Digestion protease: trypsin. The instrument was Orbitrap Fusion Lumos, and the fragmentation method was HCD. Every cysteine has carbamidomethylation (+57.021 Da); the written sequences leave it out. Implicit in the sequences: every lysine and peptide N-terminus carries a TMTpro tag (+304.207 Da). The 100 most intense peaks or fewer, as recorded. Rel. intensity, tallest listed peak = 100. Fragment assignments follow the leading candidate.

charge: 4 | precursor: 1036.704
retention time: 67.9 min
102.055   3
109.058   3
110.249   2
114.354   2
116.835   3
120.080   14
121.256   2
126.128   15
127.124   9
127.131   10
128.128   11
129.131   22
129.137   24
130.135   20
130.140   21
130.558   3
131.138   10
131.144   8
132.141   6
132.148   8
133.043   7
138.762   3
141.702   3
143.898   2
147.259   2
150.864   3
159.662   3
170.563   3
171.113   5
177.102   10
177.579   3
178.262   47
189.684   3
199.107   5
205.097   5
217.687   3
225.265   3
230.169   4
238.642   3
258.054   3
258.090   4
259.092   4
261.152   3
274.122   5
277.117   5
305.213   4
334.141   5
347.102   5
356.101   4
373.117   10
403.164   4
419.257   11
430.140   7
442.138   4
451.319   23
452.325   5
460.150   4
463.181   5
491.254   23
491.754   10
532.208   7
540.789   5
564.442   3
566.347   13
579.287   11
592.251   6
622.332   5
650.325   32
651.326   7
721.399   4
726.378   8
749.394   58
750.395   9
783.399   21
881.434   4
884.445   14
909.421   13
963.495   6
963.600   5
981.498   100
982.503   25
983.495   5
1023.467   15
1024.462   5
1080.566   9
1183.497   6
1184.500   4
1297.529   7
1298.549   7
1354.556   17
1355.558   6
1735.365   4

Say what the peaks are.
y6 (981.50), b4 (749.39), b3 (650.33), y6 isotope (982.50), reporter ion (129.14), y6^2+ (491.25), y1 (451.32), reporter ion (129.13), y4 (783.40), reporter ion (130.14), reporter ion (130.14), b10 (1354.56), reporter ion (126.13), b6 (1023.47), y5 (884.45), imm. F (120.08), b5 (909.42), y2 (566.35), reporter ion (128.13), b2 (579.29), b1 (419.26), reporter ion (131.14), internal-PCD (373.12), reporter ion (127.13), internal-GF-CO (177.10), y6^2+ isotope (491.75), reporter ion (127.12), y7 (1080.57), b4 isotope (750.40), y3 (726.38), reporter ion (131.14), reporter ion (132.15), imm. C(cam) (133.04), b3 isotope (651.33), internal-ECLE (532.21), internal-GPCD (430.14), b9 (1297.53), y6-H2O (963.50), reporter ion (132.14), b10 isotope (1355.56), b7 (1183.50), internal-PT (199.11), b6 isotope (1024.46), internal-GF (205.10), internal-FE (277.12), internal-AV (171.11), internal-EEGF (463.18), internal-GEC (347.10), y1 isotope (452.33), y7^2+ (540.79), internal-EGF (334.14), a3 (622.33), internal-CL (274.12), internal-PC (258.09), whole tag (305.21), internal-EE (259.09), a5 (881.43), b7 isotope (1184.50), internal-PCDS (460.15), a4 (721.40), internal-ECL (403.16), imm. E (102.06)

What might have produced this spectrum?
NCAVCNCGGGPCDSVTGECLEEGFEVPTGCDK (0.99)

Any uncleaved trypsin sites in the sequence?
None were missed.

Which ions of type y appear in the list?
y1, y2, y3, y4, y5, y6 and y7.

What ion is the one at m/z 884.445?
The annotation at m/z 884.445 is y5, which stands for the last 5 residues (TGCDK), charge 1+.

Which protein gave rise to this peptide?
Laminin subunit alpha-4 (Lama4, P97927), residues 237 to 268.